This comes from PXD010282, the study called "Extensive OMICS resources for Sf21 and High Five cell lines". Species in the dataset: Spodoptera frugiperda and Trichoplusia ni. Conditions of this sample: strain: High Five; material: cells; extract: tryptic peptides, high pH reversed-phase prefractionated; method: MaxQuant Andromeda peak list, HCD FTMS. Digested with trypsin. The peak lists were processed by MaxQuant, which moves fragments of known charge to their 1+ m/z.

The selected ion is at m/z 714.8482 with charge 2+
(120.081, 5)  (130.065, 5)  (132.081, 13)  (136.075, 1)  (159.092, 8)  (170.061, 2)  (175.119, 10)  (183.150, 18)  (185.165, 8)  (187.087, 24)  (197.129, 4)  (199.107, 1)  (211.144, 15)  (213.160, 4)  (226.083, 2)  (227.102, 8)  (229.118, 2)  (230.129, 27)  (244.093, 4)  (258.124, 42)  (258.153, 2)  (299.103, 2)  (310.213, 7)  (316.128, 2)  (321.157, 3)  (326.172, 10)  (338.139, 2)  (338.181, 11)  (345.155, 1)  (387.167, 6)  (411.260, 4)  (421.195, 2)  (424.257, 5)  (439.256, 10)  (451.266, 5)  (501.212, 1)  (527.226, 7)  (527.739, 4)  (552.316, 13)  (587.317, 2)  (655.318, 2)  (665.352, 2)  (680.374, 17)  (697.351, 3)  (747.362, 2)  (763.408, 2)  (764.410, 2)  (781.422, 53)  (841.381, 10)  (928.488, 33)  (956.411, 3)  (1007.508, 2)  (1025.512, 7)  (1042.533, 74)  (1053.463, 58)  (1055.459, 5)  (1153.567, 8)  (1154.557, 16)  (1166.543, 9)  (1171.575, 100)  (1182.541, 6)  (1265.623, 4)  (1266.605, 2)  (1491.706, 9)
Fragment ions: y1 +R at 175.119 | y2 +Y at 338.181 | y3 +L at 451.266 | y4 +T at 552.316 | y5 +Q at 680.374 | y6 +T at 781.422 | y7 +F at 928.488 | y8 +N at 1042.533 | y9 +E at 1171.575 | b2 +AW at 258.124 | b3 +E at 387.167 | b4 +N at 501.212 | y2-17 at 321.157 | y6-18 at 763.408 | y8-17 at 1025.512 | y9-18 at 1153.567 | y9-17 at 1154.557 | a2 at 230.129 | internal-EN-18 at 226.083 | internal-EN at 244.093 | internal-WE at 316.128 | immonium F at 120.081 | immonium Y at 136.075 | immonium W at 159.092
Putative peptide: AWENFTQTLYR (0.99)
Mods: none | Chemical formula: C66H93N17O19 | Theoretical neutral mass: 1427.6834 Da | Intensity explained: 62% | Bond coverage: 9 of 10 | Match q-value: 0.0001 | Precursor neutral mass: 1427.682 Da | Order not shown by the fragments: A1-W2